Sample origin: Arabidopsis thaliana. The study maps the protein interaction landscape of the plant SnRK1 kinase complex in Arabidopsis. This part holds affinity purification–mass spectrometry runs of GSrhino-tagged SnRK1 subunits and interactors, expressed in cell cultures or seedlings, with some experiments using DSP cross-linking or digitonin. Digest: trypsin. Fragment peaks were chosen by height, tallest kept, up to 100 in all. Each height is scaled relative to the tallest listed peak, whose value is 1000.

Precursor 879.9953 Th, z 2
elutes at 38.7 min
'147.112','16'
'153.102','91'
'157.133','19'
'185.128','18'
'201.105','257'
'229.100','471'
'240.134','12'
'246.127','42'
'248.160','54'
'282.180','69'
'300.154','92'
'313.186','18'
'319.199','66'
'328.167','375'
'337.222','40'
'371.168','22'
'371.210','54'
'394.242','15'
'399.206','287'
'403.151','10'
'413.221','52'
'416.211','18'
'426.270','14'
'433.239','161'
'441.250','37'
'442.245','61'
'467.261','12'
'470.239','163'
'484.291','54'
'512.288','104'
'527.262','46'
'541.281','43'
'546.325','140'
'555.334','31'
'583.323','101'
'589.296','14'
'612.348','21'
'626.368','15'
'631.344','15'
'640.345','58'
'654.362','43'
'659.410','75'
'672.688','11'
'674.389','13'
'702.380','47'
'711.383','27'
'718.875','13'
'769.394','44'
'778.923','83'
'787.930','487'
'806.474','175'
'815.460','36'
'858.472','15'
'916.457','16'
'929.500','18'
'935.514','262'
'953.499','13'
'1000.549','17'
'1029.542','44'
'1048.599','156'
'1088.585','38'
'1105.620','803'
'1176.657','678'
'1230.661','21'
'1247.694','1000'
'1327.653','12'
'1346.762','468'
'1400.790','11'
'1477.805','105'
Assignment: LAPMVAAGLEFLLNATK
Match confidence: 99%
Mods: none
Formula: C81H135N19O22S
Calculated monoisotopic mass: 1757.9750 Da
Intensity explained: 89%
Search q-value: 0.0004
Precursor neutral mass: 1757.976 Da
Peak annotations: 147.112 -> y1, 248.160 -> y2, 319.199 -> y3, 433.239 -> y4, 546.325 -> y5, 659.410 -> y6, 806.474 -> y7, 935.514 -> y8, 1048.599 -> y9, 1105.620 -> y10, 1176.657 -> y11, 1247.694 -> y12, 1346.762 -> y13, 1477.805 -> y14, 787.930 -> y15++, 185.128 -> b2, 282.180 -> b3, 413.221 -> b4, 512.288 -> b5, 583.323 -> b6, 654.362 -> b7, 711.383 -> b8, 416.211 -> y4-NH3, 1088.585 -> y10-NH3, 1230.661 -> y12-NH3, 778.923 -> y15-H2O++, 157.133 -> a2, 484.291 -> a5, 555.334 -> a6, 626.368 -> a7, 201.105 -> internal PM-CO, 229.100 -> internal PM, 300.154 -> internal GLE, 313.186 -> internal AAGL, 328.167 -> internal PMV, 399.206 -> internal APMV, 470.239 -> internal PMVAA, 527.262 -> internal PMVAAG